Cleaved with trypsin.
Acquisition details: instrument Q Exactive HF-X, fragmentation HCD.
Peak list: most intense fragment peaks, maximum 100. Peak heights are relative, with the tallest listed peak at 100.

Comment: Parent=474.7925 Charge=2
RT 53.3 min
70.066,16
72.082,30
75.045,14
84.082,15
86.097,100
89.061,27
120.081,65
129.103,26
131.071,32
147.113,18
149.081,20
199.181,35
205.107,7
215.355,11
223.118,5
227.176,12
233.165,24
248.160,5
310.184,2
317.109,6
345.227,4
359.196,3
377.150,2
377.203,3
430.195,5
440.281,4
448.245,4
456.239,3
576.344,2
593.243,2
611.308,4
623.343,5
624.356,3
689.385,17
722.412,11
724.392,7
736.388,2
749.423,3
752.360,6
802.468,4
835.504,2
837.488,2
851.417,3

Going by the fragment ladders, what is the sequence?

The 2+ precursor ion, m/z 474.7925, has neutral mass 947.570 Da.

The y ladder begins at 19.018 (water plus a proton) and is read from the C-terminus:
y1 147.113: +128.095 = K
y2 248.160: +101.047 = T
y3 377.203: +129.043 = E
y5 623.343: +246.140 = a gap that could be F + V
y6 722.412: +99.069 = V
y7 835.504: +113.092 = L/I
Gap between the last y ion and the whole peptide (MH+): 113.07 = L/I

b series, N-terminal residue first, counted from a proton (1.007):
b2 227.176: +226.169 = a mass that would fit L/I + L/I
b 802.468: +575.292 = an unassigned stretch
MH+ minus water minus the last b ion: 128.10 = K

From these steps alone: LLV{246.140}ETK. L is written for L/I.

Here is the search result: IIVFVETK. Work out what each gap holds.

246.140 = FV (calculated 246.137)
Whole peptide: calculated 947.569 Da, measured 947.570.

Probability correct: 99%
What each peak is:
86.097 → Imm-L/I
120.081 → Imm-F
199.181 → a2
72.082 → Imm-V
129.103 → y1-18
147.113 → y1
84.082 → Imm-K-17
227.176 → b2
722.412 → y6
623.343 → y5
248.160 → y2
802.468 → b7
377.203 → y3
359.196 → y3-18
835.504 → y7